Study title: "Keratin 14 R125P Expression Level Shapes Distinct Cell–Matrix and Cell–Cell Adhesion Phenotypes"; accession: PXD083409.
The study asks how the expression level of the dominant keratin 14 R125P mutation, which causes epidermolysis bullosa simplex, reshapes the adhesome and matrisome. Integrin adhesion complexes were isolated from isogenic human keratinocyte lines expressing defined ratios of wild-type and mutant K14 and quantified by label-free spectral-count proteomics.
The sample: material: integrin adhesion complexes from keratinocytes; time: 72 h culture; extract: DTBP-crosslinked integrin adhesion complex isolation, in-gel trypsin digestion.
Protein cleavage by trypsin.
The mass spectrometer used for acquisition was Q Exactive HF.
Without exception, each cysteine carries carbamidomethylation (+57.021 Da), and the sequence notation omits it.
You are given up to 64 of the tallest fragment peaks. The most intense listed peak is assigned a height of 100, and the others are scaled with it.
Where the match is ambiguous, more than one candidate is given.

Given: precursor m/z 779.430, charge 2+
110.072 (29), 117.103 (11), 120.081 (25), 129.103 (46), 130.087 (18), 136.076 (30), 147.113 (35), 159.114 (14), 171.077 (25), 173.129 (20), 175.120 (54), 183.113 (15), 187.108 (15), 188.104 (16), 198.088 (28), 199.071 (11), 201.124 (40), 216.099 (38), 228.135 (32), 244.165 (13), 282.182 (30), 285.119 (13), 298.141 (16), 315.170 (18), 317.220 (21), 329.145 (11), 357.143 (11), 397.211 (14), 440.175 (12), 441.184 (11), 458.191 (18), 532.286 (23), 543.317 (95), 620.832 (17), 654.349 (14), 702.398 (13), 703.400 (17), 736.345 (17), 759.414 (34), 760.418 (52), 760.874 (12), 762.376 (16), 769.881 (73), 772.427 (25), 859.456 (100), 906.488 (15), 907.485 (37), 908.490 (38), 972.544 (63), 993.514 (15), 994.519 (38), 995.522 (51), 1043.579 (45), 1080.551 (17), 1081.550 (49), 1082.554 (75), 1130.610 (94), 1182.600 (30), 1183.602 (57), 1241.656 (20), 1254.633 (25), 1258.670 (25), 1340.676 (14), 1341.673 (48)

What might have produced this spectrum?
1. LSVQSAISTQPEAVK, 0.99

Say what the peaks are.
y1-H2O at 129.103, y1-NH3 at 130.087, y1 at 147.113, a2 at 173.129, b2-H2O at 183.113, b2 at 201.124, b3-H2O at 282.182, internal PEA at 298.141, internal SVQ at 315.170, y3 at 317.220, internal PEAV at 397.211, y5 at 543.317, y12-H2O(2+) at 620.832, y6-NH3 at 654.349, y7 at 772.427, y8 at 859.456, y9 at 972.544, y10 at 1043.579, y11 at 1130.610, y12 at 1258.670

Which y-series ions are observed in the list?
y1, y3, y5, y7, y8, y9, y10, y11 and y12.